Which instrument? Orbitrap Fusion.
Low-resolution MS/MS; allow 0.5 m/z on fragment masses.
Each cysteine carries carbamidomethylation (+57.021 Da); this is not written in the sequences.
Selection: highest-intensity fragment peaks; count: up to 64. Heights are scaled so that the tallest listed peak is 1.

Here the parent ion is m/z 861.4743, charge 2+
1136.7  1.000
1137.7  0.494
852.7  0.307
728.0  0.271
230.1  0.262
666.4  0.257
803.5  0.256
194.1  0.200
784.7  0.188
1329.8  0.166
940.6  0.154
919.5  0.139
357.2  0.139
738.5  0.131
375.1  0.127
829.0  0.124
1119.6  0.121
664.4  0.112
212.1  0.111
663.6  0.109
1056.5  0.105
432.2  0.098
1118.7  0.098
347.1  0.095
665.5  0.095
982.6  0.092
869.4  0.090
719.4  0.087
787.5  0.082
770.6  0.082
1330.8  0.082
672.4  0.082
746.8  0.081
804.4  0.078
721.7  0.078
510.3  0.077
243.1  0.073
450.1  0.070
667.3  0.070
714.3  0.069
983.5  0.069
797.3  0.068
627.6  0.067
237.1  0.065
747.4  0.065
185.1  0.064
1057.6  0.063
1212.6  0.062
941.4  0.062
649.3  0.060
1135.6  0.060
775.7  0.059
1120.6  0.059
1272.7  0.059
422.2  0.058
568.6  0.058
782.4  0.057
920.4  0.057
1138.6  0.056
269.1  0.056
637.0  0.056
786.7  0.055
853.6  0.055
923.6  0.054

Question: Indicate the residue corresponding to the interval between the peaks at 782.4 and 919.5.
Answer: That is a gap of 137.1, so it matches histidine (H) (residue mass 137.1).

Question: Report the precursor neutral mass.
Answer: Take the m/z, subtract 1.00728, multiply what remains by 2, and you get 1720.934 Da.

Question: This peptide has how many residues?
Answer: 16 residues.

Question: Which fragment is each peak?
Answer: [(510.3, "y4"), (666.4, "y6 +GV"), (803.5, "y7 +H"), (940.6, "y8 +H"), (1136.7, "y10 +PV"), (1272.7, "y11 +K[Label:13C(6)15N(2)]"), (637.0, "y11^2"), (1329.8, "y12 +G"), (230.1, "b3 +GAT"), (450.1, "b5 +YG"), (782.4, "b8 +K[Label:13C(6)15N(2)]PV"), (919.5, "b9 +H"), (1056.5, "b10 +H"), (1212.6, "b12 +GV"), (728.0, "b14^2 +NQ"), (784.7, "b15^2 +L"), (649.3, "y6-NH3"), (923.6, "y8-NH3"), (1118.7, "y10-H2O"), (1119.6, "y10-NH3"), (212.1, "b3-H2O"), (375.1, "b4-H2O"), (432.2, "b5-H2O"), (422.2, "a5"), (852.7, "prec-H2O^2"), (667.3, "y6+i"), (804.4, "y7+i"), (920.4, "b9+i"), (941.4, "y8+i"), (1057.6, "b10+i"), (1120.6, "y10-NH3+i"), (1137.7, "y10+i"), (1330.8, "y12+i")]

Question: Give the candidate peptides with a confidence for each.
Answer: {"GATYGK[Label:13C(6)15N(2)]PVHHGVNQLK[Label:13C(6)15N(2)]": "99%"}

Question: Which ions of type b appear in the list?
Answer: b3, b5, b8, b9, b10, b12, b14 and b15.

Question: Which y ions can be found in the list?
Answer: y4, y6, y7, y8, y10, y11 and y12.

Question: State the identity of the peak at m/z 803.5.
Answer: m/z 803.5: y7, the last 7 residues (HGVNQLK), charge 1+.